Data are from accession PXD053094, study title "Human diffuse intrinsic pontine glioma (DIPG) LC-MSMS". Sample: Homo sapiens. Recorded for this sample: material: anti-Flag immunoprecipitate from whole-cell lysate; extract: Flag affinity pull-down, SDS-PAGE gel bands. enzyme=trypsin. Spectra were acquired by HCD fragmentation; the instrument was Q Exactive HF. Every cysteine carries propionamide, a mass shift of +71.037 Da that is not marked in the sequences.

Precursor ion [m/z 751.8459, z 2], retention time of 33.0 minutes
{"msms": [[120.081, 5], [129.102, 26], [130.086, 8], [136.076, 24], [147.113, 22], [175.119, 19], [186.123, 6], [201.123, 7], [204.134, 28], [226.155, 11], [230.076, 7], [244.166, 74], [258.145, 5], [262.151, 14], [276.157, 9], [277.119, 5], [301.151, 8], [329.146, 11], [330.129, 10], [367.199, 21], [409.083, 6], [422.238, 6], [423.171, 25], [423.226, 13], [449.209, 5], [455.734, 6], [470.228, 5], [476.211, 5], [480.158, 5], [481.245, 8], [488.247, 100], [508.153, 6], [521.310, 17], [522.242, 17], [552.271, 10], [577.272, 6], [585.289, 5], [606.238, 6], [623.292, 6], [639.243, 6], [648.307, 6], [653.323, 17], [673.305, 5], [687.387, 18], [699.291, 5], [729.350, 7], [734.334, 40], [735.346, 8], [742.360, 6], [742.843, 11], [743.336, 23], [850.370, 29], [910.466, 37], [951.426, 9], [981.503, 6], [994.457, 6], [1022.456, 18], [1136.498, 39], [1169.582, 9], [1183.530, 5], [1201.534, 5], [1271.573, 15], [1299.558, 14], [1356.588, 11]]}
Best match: YREQASDTANYGK
Posterior probability: 99%
Formula: C63H95N19O24
Theoretical neutral mass: 1501.6797 Da
Error: -1.7 ppm
Bonds covered: 11 of 12
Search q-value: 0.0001
Taxon: Homo sapiens
Neutral mass: 1501.677 Da
Order not shown by the fragments: Y1-R2
Annotation: 1136.498 [b(10)], 850.370 [b(7)], 204.134 [y(2)], 129.102 [y(1)-H2O], 136.076 [Y immonium], 743.336 [prec-NH3++], 147.113 [y(1)], 367.199 [y(3)], 1022.456 [b(9)], 653.323 [y(6)], 1271.573 [a(11)], 1299.558 [b(11)], 742.843 [prec-H2O++], 329.146 [internal EQA], 1356.588 [b(12)], 552.271 [y(5)], 951.426 [b(8)], 735.346 [b(6)], 481.245 [y(4)], 130.086 [y(1)-NH3], 577.272 [b(4)], 994.457 [a(9)], 186.123 [y(2)-H2O], 648.307 [b(5)], 1183.530 [y(11)], 449.209 [b(3)], 476.211 [b(8)++]